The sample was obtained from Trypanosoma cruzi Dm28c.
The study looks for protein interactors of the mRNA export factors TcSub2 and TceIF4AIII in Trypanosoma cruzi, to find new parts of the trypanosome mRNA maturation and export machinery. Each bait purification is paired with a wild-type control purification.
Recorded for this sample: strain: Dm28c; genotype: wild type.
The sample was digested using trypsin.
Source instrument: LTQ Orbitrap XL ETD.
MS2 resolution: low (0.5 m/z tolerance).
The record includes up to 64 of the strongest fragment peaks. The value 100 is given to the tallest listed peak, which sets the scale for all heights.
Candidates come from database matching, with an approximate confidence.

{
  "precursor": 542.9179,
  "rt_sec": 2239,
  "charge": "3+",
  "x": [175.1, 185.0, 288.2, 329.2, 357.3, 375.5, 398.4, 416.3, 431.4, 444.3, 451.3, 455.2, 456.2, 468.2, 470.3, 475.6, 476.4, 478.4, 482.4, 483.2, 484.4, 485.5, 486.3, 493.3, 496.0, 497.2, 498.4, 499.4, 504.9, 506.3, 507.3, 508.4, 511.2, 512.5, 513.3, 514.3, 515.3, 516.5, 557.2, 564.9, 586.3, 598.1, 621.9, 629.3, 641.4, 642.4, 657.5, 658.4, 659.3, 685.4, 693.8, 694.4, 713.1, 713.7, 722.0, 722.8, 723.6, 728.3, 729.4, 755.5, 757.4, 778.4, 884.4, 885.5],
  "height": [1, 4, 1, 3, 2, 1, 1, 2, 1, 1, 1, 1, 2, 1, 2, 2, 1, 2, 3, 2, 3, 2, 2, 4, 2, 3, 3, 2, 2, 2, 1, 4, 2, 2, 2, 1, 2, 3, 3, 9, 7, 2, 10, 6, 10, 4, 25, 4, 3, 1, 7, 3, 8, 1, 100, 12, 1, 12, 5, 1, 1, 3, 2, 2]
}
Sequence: ALEAAWANEEEHEK (99%)
Formula: C70H103N19O26 | Explained intensity: 48% | Bond coverage: 6 of 13 | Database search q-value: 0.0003 | Source protein: C2 domain-containing protein (TCDM_11424, V5B4V3) | Order taken from the database: A7-K14
Explained peaks: y8^2 493.3, y9^2 586.3, y10^2 621.9, y11^2 657.5, y12^2 722.0, y13^2 778.4, b2 185.0